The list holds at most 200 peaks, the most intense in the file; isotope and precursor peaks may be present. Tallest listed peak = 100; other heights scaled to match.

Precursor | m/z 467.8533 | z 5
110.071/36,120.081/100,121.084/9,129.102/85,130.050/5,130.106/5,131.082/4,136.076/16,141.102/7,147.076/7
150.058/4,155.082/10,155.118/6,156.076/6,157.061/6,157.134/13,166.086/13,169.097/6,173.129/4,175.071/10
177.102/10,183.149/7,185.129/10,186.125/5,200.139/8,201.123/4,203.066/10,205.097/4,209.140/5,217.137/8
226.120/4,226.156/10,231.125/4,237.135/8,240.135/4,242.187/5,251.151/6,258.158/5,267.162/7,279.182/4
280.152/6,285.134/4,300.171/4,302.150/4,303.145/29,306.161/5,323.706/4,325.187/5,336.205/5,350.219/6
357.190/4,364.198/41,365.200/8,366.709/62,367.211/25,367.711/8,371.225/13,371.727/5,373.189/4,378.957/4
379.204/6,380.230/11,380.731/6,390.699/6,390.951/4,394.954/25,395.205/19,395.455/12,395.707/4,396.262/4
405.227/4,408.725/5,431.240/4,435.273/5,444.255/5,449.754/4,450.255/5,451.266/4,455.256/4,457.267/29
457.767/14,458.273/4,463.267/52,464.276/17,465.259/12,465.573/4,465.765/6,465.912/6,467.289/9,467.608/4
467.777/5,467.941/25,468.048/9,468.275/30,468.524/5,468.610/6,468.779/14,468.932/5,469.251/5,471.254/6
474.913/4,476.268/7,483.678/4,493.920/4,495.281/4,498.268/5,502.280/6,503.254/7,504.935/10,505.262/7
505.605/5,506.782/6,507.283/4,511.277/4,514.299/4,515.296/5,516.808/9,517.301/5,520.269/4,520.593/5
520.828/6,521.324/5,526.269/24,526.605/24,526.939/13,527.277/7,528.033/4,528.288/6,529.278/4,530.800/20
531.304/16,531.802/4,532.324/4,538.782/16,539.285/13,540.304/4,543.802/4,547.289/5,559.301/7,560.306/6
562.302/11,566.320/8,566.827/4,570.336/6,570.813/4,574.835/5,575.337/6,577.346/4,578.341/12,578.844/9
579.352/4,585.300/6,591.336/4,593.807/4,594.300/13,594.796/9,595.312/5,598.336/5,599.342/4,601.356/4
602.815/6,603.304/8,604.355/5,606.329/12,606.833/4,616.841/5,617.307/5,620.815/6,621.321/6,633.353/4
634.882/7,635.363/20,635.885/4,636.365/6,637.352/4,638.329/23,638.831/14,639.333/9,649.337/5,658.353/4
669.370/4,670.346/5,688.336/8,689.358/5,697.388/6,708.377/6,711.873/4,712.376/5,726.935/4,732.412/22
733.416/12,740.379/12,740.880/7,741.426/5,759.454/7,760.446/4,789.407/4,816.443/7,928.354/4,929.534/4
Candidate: [+42.0106]-ALHVPKAPGFAQM[+15.9949]LKEGAKHF
Assignment confidence: confident, 99%
Modified residues: acetylation on the N-terminus and oxidation on M13 | Molecular formula: C108H167N29O27S | Error: -0.2 ppm | Share of listed intensity explained: 47% | Bond coverage: 16 of 20 | Source protein: T-complex protein 1 subunit theta (CCT8, P50990) | Residues whose order the peaks leave open: A1-H3, P5-A7
Identified fragments:
166.086,y1 +F
303.145,y2 +H
431.240,y3 +K
502.280,y4 +A
559.301,y5 +G
280.152,y5²⁺
688.336,y6 +E
816.443,y7 +K
408.725,y7²⁺
929.534,y8 +L
465.259,y8²⁺
538.782,y9²⁺ +M[+15.9949]
602.815,y10²⁺ +Q
638.329,y11²⁺ +A
711.873,y12²⁺ +F
474.913,y12³⁺
740.379,y13²⁺ +G
493.920,y13³⁺
526.269,y14³⁺ +P
364.198,b3 +[+42.0106]-ALH
463.267,b4 +V
759.454,b7 +PKA
380.230,b7²⁺
457.267,b9²⁺ +PG
530.800,b10²⁺ +F
566.320,b11²⁺ +A
285.134,y2-H2O
506.782,y9-CH4SO²⁺
570.813,y10-CH4SO²⁺
593.807,y10-H2O²⁺
594.300,y10-NH3²⁺
606.329,y11-CH4SO²⁺
708.377,y13-CH4SO²⁺
371.225,b7-H2O²⁺
336.205,a3
435.273,a4
141.102,int AP-CO
155.082,int PG
169.097,int AP
177.102,int GF-CO
200.139,int KA
205.097,int GF
209.140,int HV-CO
226.120,int APG
226.156,int PK
237.135,int HV
242.187,int LK
251.151,int LH
302.150,int PGF
350.219,int LHV
373.189,int APGF
396.262,int VPKA
451.266,int PKAPG
598.336,int PKAPGF
110.071,H immonium
120.081,F immonium
121.084,F immonium M+1
365.200,b3 M+1
371.727,b7-H2O²⁺ M+1
380.731,b7²⁺ M+1
457.767,b9²⁺ M+1
458.273,b9²⁺ M+2
465.765,y8²⁺ M+1
507.283,y9-CH4SO²⁺ M+1
526.605,y14³⁺ M+1
526.939,y14³⁺ M+2
527.277,y14³⁺ M+3
531.304,b10²⁺ M+1
531.802,b10²⁺ M+2
539.285,y9²⁺ M+1
566.827,b11²⁺ M+1
594.796,y10-NH3²⁺ M+1
606.833,y11-CH4SO²⁺ M+1
638.831,y11²⁺ M+1
639.333,y11²⁺ M+2
712.376,y12²⁺ M+1
740.880,y13²⁺ M+1

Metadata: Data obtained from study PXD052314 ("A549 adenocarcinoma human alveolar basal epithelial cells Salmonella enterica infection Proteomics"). Species in the dataset: Escherichia coli and Homo sapiens. The sample: strain: A549; material: cells. Protease: none. MS/MS on Orbitrap Exploris 480, fragmentation by HCD.